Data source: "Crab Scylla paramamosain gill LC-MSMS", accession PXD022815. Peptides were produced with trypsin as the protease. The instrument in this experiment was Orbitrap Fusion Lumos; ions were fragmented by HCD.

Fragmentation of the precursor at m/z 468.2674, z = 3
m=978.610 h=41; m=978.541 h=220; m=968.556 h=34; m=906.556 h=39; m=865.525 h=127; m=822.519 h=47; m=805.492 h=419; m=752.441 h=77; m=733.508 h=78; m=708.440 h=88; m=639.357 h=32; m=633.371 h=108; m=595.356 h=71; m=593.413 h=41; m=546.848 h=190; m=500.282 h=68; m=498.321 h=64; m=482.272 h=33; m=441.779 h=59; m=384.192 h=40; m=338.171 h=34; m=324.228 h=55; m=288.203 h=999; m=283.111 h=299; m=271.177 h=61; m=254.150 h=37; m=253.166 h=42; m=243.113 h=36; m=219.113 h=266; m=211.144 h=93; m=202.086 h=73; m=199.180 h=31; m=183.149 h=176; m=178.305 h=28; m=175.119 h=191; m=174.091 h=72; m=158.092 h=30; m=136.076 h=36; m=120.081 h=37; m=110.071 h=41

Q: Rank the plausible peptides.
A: {"M[+15.9949]YPILLRPDLR": "almost certain"}

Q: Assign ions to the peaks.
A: immonium Y (136.076), y1-NH3 (158.092), y1 (175.119), int. PI-CO (183.149), int. PI (211.144), y2-NH3 (271.177), a2 (283.111), y2 (288.203), int. PIL (324.228), y7++ (441.779), y4-H2O (482.272), y8++ (498.321), y4 (500.282), y9++ (546.848), int. PILLR (593.413), y5-NH3 (639.357), y6-NH3 (752.441), y7-NH3 (865.525), y8-NH3 (978.610)

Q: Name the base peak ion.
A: The annotation at m/z 288.203 is y2, which stands for the last 2 residues (LR), charge 1+.